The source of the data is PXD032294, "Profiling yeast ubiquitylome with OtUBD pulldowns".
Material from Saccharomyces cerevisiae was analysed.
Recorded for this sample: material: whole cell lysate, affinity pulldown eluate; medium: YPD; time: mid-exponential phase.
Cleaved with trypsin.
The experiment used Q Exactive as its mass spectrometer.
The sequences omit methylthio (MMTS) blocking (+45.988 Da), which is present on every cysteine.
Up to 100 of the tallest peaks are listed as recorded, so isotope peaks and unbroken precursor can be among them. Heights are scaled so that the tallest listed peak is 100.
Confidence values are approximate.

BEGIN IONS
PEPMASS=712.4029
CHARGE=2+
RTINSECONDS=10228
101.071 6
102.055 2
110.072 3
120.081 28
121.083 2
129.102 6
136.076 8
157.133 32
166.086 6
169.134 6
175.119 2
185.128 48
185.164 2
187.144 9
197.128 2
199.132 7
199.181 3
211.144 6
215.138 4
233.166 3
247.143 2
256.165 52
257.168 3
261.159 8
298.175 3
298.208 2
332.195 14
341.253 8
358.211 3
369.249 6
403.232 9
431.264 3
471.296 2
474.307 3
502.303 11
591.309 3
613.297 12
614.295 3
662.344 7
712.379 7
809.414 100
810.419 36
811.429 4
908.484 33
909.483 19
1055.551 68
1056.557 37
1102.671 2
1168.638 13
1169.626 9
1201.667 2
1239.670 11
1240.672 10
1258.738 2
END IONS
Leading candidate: not identified
Precursor neutral mass: 1422.791 Da